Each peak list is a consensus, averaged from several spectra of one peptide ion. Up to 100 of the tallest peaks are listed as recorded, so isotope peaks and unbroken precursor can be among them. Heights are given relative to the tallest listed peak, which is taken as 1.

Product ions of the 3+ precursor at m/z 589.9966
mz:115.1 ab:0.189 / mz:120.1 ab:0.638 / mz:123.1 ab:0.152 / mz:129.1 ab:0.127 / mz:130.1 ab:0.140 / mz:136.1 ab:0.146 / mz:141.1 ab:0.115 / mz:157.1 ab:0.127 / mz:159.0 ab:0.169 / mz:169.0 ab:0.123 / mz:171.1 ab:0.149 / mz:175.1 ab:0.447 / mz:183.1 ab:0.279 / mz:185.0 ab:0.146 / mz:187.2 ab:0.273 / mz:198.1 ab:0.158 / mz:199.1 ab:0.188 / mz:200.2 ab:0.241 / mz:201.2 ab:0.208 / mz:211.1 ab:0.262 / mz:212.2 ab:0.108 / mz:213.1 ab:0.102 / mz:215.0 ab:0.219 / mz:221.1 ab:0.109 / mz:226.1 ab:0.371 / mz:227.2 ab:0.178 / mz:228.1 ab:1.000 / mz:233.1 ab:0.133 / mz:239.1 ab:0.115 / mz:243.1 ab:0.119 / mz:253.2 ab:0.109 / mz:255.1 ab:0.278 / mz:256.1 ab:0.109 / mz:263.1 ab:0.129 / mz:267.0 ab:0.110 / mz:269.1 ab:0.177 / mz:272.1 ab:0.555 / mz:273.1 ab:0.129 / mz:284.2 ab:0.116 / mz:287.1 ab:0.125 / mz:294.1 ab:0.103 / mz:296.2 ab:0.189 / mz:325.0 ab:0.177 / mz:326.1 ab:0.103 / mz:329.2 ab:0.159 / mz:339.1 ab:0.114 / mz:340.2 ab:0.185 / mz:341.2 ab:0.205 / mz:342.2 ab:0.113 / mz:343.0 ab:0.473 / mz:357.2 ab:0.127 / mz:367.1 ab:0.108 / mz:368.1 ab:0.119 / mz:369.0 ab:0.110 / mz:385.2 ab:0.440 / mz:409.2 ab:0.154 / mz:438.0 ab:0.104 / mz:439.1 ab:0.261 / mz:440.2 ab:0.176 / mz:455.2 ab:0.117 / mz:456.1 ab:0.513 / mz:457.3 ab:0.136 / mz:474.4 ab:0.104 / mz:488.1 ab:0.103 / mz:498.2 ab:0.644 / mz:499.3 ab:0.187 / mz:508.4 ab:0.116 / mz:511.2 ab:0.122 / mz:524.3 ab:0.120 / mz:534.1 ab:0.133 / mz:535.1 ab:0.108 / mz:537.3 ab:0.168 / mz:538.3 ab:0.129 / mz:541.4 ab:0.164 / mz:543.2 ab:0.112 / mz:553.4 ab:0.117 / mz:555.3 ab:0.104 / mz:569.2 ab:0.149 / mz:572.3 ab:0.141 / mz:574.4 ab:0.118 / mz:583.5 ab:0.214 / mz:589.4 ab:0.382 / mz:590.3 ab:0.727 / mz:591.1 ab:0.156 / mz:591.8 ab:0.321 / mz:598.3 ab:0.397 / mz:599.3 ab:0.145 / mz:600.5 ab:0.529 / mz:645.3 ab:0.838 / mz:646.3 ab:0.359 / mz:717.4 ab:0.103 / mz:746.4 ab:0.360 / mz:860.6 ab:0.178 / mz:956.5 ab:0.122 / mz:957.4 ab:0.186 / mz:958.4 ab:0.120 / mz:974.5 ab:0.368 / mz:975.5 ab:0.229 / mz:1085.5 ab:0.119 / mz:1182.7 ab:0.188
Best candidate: LNLDIPQNNTFLLPR
Confidence in the match: 99%
Other candidates: none
Modified residues: none; Monoisotopic mass: 1766.9679 Da; Bond coverage: 11 of 14; Order taken from the database: L1-N2, P6-Q7
Assignments: 175.1 = y1; 272.1 = y2; 385.2 = y3; 498.2 = y4; 645.3 = y5; 746.4 = y6; 974.5 = y8; 600.5 = y10^2+; 228.1 = b2; 341.2 = b3; 456.1 = b4; 569.2 = b5; 157.1 = y1-H2O; 255.1 = y2-NH3; 367.1 = y3-H2O; 439.1 = b4-NH3; 120.1 = immonium F; 457.3 = b4 isotope; 499.3 = y4 isotope; 646.3 = y5 isotope; 975.5 = y8 isotope

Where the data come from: Taxonomy: Zea mays. The fragmentation method was HCD. Fragment tolerance: 0.5 m/z.